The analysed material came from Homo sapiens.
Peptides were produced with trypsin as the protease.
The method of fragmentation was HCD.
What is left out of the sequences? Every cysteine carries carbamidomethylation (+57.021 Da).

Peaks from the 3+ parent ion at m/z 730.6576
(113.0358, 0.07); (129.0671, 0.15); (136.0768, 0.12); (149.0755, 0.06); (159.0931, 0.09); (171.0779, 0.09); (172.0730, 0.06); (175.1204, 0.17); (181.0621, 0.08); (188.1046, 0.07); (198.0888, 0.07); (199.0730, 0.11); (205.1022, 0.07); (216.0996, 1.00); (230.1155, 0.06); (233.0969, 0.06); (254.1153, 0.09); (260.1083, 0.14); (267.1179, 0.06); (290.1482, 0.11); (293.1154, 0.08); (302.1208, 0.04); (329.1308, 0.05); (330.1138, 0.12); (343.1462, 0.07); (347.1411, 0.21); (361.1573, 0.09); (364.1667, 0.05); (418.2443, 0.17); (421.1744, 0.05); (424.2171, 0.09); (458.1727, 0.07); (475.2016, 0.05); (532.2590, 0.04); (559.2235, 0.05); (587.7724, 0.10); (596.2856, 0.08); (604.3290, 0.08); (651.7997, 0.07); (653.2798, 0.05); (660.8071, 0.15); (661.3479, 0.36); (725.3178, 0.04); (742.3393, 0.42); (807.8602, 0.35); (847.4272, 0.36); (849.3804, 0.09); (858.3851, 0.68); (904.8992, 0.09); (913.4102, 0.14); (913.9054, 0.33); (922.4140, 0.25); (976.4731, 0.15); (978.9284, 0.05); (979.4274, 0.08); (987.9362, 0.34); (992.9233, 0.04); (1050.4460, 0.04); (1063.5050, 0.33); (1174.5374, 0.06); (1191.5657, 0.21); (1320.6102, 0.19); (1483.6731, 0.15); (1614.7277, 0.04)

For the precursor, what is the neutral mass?
Mass (neutral) 2188.951 Da, computed as (m/z − 1.00728) × 3.

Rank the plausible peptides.
1. TNMQTMYEQSEWGWKDR 99%

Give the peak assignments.
136.0768 (imm Y), 159.0931 (imm W), 175.1204 (y_1), 188.1046 (a_2), 198.0888 (b_2-18), 199.0730 (b_2-17), 205.1022 (int(TM-28)), 216.0996 (b_2), 230.1155 (int(QT)), 233.0969 (int(TM)), 260.1083 (int(MQ)), 290.1482 (y_2), 293.1154 (int(YE)), 329.1308 (b_3-18), 330.1138 (b_3-17), 343.1462 (int(MQT-18)), 347.1411 (b_3), 361.1573 (int(MQT)), 418.2443 (y_3), 421.1744 (int(YEQ)), 424.2171 (y_6^2+), 458.1727 (b_4-17), 475.2016 (b_4), 532.2590 (y_8^2+), 559.2235 (b_5-17), 587.7724 (y_9-17^2+), 596.2856 (y_9^2+), 604.3290 (y_4), 651.7997 (y_10-18^2+), 660.8071 (y_10^2+), 661.3479 (y_5), 742.3393 (y_11^2+), 807.8602 (y_12^2+), 847.4272 (y_6), 849.3804 (y_13-18^2+), 858.3851 (y_13^2+), 913.4102 (y_14-18^2+), 913.9054 (y_14-17^2+), 922.4140 (y_14^2+), 976.4731 (y_7), 978.9284 (y_15-18^2+), 979.4274 (y_15-17^2+), 987.9362 (y_15^2+), 1063.5050 (y_8), 1174.5374 (y_9-17), 1191.5657 (y_9), 1320.6102 (y_10), 1483.6731 (y_11), 1614.7277 (y_12)